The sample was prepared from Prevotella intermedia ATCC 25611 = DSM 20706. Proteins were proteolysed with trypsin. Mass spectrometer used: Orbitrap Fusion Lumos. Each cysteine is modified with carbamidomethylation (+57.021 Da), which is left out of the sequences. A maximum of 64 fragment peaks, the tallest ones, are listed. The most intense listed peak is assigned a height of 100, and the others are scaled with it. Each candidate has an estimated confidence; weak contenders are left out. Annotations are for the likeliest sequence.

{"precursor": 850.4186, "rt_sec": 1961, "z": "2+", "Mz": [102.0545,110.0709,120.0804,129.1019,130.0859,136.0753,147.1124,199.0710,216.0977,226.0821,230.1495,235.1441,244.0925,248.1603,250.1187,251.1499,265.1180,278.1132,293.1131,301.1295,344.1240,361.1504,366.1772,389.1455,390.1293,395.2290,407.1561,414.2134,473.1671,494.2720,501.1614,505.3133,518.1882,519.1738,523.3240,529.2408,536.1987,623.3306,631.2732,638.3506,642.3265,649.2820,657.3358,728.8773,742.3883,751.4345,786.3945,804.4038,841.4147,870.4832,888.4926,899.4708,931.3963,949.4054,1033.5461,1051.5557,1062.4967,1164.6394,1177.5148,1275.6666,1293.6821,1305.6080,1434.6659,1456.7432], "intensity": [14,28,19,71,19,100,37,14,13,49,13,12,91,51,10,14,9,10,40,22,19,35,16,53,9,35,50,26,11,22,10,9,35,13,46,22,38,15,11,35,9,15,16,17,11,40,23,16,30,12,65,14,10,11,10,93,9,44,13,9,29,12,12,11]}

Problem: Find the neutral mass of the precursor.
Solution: 1698.823 Da, which is the difference m/z − 1.00728 multiplied by 2.

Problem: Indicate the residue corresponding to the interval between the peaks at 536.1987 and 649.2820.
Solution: The difference is 113.0833, which corresponds to leucine or isoleucine (L/I), residue mass 113.0841.

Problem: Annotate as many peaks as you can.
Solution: a1 = 102.0545; immonium H = 110.0709; immonium F = 120.0804; y1-H2O = 129.1019; y1-NH3 = 130.0859; immonium Y = 136.0753; y1 = 147.1124; a2 = 216.0977; b2-H2O = 226.0821; y2-H2O = 230.1495; b2 = 244.0925; y2 = 248.1603; int(NY-CO) = 250.1187; int(HL) = 251.1499; int(YE-CO) = 265.1180; int(NY) = 278.1132; int(YE) = 293.1131; int(YH) = 301.1295; int(HLD) = 366.1772; b3-H2O = 389.1455; b3-NH3 = 390.1293; y3 = 395.2290; b3 = 407.1561; int(IYH) = 414.2134; int(HLDK) = 494.2720; y4-H2O = 505.3133; b4-H2O = 518.1882; b4-NH3 = 519.1738; y4 = 523.3240; int(YHLD) = 529.2408; b4 = 536.1987; b5-H2O = 631.2732; y5 = 638.3506; b5 = 649.2820; y11²⁺ = 728.8773; y6 = 751.4345; p-H2O²⁺ = 841.4147; y7-H2O = 870.4832; y7 = 888.4926; b7-H2O = 931.3963; b7 = 949.4054; y8-H2O = 1033.5461; y8 = 1051.5557; b8 = 1062.4967; y9 = 1164.6394; b9 = 1177.5148; y10-H2O = 1275.6666; y10 = 1293.6821; b10 = 1305.6080; b11-H2O = 1434.6659; y11 = 1456.7432

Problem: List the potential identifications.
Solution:
1) ENYEIYHLDKFTK 99%

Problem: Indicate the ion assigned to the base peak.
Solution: The peak at m/z 136.0753 belongs to immonium Y, i.e. the immonium ion of tyrosine.

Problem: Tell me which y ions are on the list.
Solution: y1, y2, y3, y4, y5, y6, y7, y8, y9, y10 and y11.

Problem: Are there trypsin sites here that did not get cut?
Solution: 1 left uncut: after K10.